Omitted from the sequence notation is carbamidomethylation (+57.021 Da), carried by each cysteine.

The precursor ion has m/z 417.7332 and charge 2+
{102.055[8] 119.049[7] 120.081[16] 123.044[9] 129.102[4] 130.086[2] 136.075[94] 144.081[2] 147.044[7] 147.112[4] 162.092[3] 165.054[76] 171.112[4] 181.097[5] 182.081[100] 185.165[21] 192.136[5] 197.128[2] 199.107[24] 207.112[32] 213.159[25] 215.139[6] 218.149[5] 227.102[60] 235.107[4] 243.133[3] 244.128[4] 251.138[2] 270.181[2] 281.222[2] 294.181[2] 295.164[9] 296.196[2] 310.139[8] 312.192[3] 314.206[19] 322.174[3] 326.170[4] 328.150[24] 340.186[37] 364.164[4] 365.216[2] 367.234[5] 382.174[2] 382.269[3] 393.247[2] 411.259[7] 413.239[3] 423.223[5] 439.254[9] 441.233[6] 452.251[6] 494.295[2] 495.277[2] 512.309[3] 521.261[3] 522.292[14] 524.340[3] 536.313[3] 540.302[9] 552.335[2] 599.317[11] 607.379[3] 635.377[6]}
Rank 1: VLTPELY
Posterior probability: 0.95
Mods: none | Molecular formula: C40H63N7O12 | Error: -1.9 ppm | Intensity explained: 67% | Termini: one end was not made by the enzyme | Residues whose order the peaks leave open: V1-L2
Peaks accounted for: y1 (182.081) | y2 (295.164) | y4 (521.261) | b2 (213.159) | b3 (314.206) | b4 (411.259) | b5 (540.302) | b3-H2O (296.196) | b4-H2O (393.247) | b5-H2O (522.292) | b6-H2O (635.377) | a2 (185.165) | a5 (512.309) | internal-TP-CO (171.112) | internal-TP-H2O (181.097) | internal-LT-H2O (197.128) | internal-TP (199.107) | internal-LT (215.139) | internal-PE (227.102) | internal-EL (243.133) | internal-LTP-H2O (294.181) | internal-TPE-H2O (310.139) | internal-LTP (312.192) | internal-PEL-H2O (322.174) | internal-TPE (328.150) | internal-PEL (340.186) | internal-LTPE (441.233) | Imm-E (102.055) | Imm-Y (136.075)

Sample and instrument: Biological source: Homo sapiens. Recorded for this sample: material: brain; extract: sarkosyl-insoluble fraction; method: label-free LC-MS/MS, Q Exactive Plus. Digestion enzyme: trypsin. The technique used to fragment the peptides was HCD.